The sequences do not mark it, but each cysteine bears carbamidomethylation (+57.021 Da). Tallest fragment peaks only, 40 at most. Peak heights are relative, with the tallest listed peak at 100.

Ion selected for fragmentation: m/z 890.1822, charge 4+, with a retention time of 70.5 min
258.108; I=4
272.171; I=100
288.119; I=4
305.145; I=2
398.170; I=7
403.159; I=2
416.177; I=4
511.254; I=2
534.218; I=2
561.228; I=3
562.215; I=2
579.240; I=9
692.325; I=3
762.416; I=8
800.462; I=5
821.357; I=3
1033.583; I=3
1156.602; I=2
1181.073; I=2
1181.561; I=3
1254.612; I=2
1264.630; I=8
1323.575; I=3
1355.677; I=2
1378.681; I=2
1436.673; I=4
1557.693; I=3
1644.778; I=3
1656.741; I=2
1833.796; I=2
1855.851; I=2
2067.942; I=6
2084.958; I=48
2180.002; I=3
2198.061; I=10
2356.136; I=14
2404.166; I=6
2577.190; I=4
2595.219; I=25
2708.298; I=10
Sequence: SAEQYISFYLPNQTHENPQNYPHVSIIDPR (strong)
Monoisotopic mass: 3556.7011 Da
Intensity explained: 47%
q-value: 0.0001
Source protein: UBX domain-containing protein (SMACR_01455, A0A8S8ZTB5)
Residues: 319-348
Observed mass: 3556.700 Da
Order not fixed by the main ion series: S1-E3, S7-L10, P11-Y21, P22-D28, P29-R30
Ion assignments: EQ internal at 258.108; y2 at 272.171; b3 at 288.119; b4-H2O at 398.170; b4 at 416.177; YISF internal at 511.254; b5-H2O at 561.228; b5-NH3 at 562.215; b5 at 579.240; b6 at 692.325; y9 at 1033.583; y20 at 2356.136

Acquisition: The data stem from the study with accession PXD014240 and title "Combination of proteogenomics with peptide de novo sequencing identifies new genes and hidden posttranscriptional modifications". Origin (species): Sordaria macrospora. Recorded for this sample: strain: R19027 (wild type); genotype: wild type; genome: PRJNA391581; material: mycelium; time: 7 days; medium: BMM liquid medium; method: trypsin digestion, pH 8. Enzyme used for proteolysis: trypsin.